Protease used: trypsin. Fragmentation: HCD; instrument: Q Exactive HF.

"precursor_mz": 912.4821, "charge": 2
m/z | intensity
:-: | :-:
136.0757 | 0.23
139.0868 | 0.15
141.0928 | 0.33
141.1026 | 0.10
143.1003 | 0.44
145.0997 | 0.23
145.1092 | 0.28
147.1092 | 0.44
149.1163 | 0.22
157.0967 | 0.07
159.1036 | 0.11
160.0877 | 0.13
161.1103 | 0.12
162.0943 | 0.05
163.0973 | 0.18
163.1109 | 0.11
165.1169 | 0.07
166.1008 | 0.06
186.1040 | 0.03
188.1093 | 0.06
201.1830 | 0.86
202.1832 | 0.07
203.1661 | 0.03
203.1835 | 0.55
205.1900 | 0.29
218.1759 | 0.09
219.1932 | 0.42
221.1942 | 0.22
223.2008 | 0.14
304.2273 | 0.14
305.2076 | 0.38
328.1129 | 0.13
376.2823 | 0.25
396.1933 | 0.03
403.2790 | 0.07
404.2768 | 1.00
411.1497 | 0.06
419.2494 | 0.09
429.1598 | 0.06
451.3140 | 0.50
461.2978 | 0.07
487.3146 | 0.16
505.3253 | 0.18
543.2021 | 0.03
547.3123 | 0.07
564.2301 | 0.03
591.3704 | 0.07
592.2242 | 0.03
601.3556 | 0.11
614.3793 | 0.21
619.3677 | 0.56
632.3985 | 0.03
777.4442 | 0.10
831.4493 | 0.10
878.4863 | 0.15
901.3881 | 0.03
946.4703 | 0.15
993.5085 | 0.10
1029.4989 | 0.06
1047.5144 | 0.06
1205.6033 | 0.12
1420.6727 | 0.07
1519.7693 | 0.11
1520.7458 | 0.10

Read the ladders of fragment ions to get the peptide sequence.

Since the precursor at m/z 912.4821 has charge 2+, its neutral mass is 1822.950 Da.

Beginning at water plus a proton (19.018), read the y ions from the C-terminus:
y1 451.3140: +432.2962 = K(+304.21)
y2 614.3793: +163.0653 = Y
y3 777.4442: +163.0649 = Y
y4 878.4863: +101.0421 = T
y5 993.5085: +115.0222 = D
y7 1205.6033: +212.0948 = possibly D + P (order not shown)
Delta (MH+ - last y): 618.35 = possibly Q + W, after taking off the terminal +304.21 (order not shown)

b-ion ladder, read starting at the N-terminus, from a single proton (1.007):
b1 404.2768: +403.2695 = V with the terminal +304.21
b2 505.3253: +101.0485 = T
b3 619.3677: +114.0424 = N
b5 831.4493: +212.0816 = possibly D + P (order not shown)
b6 946.4703: +115.0210 = D
b7 1047.5144: +101.0441 = T
Gap between the last b ion and the whole peptide (MH+, less water): 758.43 = unidentified residues

Putting the steps together: (itraq8)-VTN<212.0816>DTYYK(itraq8). This is not a full sequence.

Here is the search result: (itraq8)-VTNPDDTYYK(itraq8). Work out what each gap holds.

212.0816 = PD (calculated 212.080)
Whole peptide: calculated 1822.956 Da, measured 1822.950.

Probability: 0.99
Ions assigned:
b1+ 404.2768
b3+ 619.3677
y1+ 451.3140
a1+ 376.2823
imm(Y) 136.0757
y2+ 614.3793
b2+ 505.3253
b2-H2O+ 487.3146
y4+ 878.4863
b6+ 946.4703
int PDD 328.1129
y7+ 1205.6033
b3-H2O+ 601.3556
y5+ 993.5085
b5+ 831.4493
y3+ 777.4442
y9+ 1420.6727
a3+ 591.3704
b7+ 1047.5144
b7-H2O+ 1029.4989
int PDDT 429.1598
int DTYY 543.2021
int PDDTY 592.2242